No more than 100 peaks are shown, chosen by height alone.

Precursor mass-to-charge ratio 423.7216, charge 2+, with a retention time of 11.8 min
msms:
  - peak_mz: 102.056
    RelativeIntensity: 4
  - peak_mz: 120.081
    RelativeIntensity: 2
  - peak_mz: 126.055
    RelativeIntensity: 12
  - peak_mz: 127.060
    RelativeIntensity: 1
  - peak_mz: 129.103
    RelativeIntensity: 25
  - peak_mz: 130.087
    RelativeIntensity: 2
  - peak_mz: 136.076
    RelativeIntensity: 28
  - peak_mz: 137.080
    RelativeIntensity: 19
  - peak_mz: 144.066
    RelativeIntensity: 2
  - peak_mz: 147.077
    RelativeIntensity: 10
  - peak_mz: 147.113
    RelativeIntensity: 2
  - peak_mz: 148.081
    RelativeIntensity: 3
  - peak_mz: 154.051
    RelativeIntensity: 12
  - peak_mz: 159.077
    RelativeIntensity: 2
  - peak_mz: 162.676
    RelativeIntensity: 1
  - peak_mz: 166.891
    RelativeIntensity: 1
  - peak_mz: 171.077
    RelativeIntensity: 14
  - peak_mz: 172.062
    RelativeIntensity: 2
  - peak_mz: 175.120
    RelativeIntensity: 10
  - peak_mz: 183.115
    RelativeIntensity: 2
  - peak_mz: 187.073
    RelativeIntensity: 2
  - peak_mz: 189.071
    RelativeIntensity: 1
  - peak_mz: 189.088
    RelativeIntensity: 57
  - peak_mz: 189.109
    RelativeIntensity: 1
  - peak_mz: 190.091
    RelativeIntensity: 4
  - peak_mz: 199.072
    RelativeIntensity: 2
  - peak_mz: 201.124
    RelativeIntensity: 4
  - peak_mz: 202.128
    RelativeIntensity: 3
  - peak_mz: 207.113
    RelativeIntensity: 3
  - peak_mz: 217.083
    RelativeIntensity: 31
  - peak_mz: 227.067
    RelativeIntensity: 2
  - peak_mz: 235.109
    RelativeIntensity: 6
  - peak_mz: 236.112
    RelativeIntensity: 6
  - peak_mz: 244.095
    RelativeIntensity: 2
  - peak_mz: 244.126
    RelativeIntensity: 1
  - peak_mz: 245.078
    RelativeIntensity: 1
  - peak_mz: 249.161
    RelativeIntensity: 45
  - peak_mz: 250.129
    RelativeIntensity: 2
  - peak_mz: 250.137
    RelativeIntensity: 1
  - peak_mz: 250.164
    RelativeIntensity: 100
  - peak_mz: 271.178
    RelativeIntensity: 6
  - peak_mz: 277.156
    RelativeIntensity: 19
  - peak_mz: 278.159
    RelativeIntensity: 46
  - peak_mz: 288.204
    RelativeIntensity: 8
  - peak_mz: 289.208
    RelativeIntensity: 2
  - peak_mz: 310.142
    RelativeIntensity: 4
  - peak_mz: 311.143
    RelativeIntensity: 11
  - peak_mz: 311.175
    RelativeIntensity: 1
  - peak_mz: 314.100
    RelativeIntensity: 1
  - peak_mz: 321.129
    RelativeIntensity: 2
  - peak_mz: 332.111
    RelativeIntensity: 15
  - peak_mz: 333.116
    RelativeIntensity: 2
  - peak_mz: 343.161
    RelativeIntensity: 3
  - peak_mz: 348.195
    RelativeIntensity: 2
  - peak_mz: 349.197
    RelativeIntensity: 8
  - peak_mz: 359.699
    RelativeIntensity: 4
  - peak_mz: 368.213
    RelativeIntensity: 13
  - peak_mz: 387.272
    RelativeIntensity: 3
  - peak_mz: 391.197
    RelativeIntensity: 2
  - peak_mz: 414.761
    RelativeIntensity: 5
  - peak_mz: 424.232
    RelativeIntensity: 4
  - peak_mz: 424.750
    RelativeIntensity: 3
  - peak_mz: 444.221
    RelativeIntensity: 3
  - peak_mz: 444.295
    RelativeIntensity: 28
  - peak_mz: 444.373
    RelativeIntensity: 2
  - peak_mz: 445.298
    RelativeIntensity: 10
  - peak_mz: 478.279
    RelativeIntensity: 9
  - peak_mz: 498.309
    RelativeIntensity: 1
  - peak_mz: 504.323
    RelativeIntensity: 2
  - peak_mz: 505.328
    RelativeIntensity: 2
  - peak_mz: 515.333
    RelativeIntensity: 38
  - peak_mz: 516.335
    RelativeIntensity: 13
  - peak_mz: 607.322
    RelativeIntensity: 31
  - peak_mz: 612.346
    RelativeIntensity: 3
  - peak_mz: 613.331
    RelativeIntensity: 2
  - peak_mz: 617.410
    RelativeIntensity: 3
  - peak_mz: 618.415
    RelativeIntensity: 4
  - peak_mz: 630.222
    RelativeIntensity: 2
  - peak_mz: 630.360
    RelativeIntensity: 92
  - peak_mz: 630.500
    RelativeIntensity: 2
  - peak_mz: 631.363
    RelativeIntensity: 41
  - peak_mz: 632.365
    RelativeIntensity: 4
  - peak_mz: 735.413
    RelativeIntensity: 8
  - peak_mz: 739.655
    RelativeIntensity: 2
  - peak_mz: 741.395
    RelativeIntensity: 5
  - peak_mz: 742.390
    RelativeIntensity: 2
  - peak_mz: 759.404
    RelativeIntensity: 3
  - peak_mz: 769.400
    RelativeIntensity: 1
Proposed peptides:
* SEDAGVLR (prob. 0.99)
Matched intensity: 43%; Bonds covered: 7 of 7; Observed mass: 845.429 Da; Order taken from the database: none
Labelled peaks:
102.056  immonium E
175.120  y1
189.088  a2
190.091  a2 iso1
199.072  b2-H2O
217.083  b2
244.095  int. DAG
271.178  y2-NH3
288.204  y2
289.208  y2 iso1
314.100  b3-H2O
332.111  b3
333.116  b3 iso1
343.161  int. DAGV
387.272  y3
444.295  y4
445.298  y4 iso1
498.309  y5-NH3
515.333  y5
516.335  y5 iso1
612.346  y6-H2O
613.331  y6-NH3
630.360  y6
631.363  y6 iso1
632.365  y6 iso2
741.395  y7-H2O
759.404  y7

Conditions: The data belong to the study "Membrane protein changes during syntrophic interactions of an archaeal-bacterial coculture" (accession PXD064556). The study's record names Nitratidesulfovibrio vulgaris str. Hildenborough and Methanococcus maripaludis S2. Digestion enzyme: trypsin. Precursors were fragmented using HCD; instrument: Orbitrap Exploris 480.